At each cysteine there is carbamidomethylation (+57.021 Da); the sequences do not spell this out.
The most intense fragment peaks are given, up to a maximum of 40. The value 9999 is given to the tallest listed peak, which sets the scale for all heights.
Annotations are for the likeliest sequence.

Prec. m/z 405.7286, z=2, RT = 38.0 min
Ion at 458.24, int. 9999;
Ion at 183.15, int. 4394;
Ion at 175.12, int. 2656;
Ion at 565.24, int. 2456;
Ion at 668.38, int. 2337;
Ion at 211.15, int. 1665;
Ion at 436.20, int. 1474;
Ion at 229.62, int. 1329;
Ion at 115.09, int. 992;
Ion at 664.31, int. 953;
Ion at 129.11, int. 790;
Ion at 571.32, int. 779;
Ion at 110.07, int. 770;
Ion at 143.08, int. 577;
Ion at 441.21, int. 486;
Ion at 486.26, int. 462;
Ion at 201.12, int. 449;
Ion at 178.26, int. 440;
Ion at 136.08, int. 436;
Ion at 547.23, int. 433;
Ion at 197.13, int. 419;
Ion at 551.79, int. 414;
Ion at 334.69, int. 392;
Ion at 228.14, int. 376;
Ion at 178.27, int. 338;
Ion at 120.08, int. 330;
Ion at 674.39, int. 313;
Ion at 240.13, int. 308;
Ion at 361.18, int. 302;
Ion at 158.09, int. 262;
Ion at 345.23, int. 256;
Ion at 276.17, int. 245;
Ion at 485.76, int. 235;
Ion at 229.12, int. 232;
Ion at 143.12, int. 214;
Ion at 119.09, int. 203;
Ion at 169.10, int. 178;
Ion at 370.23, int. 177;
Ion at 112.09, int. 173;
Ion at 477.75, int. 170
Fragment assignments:
175.12,y1
361.18,y3
458.24,y4
229.62,y4²⁺
571.32,y5
668.38,y6
334.69,y6²⁺
143.08,b2
240.13,b3
158.09,y1-NH3
441.21,y4-NH3
115.09,a2
169.10,internal AP
183.15,internal PL-CO
211.15,internal PL
112.09,imm. R-NH3
Possible identities: {"AAPLPADR": 0.98}
Formula: C35H59N11O11; Theoretical neutral mass: 809.4396 Da; Mass error: +3.8 ppm; Matched intensity: 68%; Bonds covered: 5 of 7; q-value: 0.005; Source protein: Phosphatase protein (RHE_CH03318, Q2K504); Precursor neutral mass: 809.443 Da

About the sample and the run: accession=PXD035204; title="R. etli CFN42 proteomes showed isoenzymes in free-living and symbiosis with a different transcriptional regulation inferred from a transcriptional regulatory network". Organism: Rhizobium etli CFN 42. Recorded for this sample: strain: CFN42; material: bacteroids from root nodules; setting: symbiosis with Phaseolus vulgaris; time: 18 days post-inoculation. The digesting enzyme was trypsin. Fragmentation was carried out by HCD, with LTQ as the instrument.